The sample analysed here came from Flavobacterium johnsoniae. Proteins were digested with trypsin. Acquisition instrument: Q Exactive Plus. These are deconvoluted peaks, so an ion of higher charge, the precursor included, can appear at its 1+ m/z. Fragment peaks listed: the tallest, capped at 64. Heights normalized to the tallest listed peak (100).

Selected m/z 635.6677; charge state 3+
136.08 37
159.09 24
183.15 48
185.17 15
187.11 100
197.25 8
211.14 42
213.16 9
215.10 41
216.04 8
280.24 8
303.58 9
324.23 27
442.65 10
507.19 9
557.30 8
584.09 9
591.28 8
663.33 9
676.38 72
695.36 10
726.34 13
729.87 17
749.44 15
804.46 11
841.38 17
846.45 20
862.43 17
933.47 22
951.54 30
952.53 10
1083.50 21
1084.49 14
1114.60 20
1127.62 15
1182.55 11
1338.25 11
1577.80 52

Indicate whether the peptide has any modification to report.
Nope.

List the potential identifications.
DVLTSFQYFKPVSAFR 99%

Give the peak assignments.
{"y6": 676.38, "y7": 804.46, "y8": 951.54, "y9": 1114.60, "y11^2": 695.36, "y13": 1577.80, "b2": 215.10, "b6": 663.33, "y12-H2O^2": 729.87, "b9-H2O": 1083.50, "b9-NH3": 1084.49, "a2": 187.11, "int. VL-CO": 185.17, "int. VL": 213.16, "Y immonium": 136.08}

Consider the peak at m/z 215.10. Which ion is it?
Ion b2 is the peak at m/z 215.10: the first 2 residues (DV), charge 1+.

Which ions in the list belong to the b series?
b2 and b6.